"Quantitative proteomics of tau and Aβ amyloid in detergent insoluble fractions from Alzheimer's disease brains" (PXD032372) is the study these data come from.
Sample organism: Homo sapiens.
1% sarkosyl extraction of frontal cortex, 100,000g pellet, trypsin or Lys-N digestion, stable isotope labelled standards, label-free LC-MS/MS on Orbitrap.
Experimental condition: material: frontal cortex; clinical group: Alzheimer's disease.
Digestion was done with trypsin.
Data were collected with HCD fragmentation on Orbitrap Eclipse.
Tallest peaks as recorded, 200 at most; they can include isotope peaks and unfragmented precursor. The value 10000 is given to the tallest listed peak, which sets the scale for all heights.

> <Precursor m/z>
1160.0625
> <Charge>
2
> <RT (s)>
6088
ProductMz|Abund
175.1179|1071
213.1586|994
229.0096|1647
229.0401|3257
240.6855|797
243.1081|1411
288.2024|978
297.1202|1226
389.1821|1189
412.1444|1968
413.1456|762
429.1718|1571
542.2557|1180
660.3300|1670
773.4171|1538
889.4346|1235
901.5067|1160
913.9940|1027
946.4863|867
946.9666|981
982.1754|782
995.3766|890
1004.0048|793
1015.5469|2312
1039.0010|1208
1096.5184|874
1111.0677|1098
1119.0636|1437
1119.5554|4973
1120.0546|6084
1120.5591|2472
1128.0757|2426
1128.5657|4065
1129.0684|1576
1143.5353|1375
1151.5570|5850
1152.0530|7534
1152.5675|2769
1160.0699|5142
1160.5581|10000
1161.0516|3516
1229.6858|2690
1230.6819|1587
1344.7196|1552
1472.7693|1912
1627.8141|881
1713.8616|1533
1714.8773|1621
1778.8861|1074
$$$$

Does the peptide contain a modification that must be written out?
Yes. Modification list: oxidation on M8.

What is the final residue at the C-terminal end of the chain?
The residue is arginine (R).

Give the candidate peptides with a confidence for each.
QNADISAM(+15.99)QDTINKLENELR
Estimated confidence: 0.99

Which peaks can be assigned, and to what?
175.1179  y1
243.1081  b2
288.2024  y2
297.1202  b3-NH3
412.1444  b4-NH3
413.1456  b4-NH3 iso1
429.1718  b4
542.2557  b5
660.3300  y5
773.4171  y6
889.4346  y15 2+
901.5067  y7
1015.5469  y8
1039.0010  y18 2+
1151.5570  prec-NH3 2+
1152.0530  prec-NH3 2+ iso1
1160.0699  prec 2+
1229.6858  y10
1230.6819  y10 iso1
1344.7196  y11
1472.7693  y12
1713.8616  y15-CH4SO
1714.8773  y15-CH4SO iso1

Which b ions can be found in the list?
b2, b4 and b5.

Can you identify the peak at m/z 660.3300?
The ion at m/z 660.3300 is y5, corresponding to the last 5 residues (ENELR), charge 1+.

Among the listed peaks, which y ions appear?
y1, y2, y5, y6, y7, y8, y10, y11, y12, y15 and y18.

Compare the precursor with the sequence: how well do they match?
The calculated m/z equals 1160.0659; accordingly, the error equals -2.9 ppm.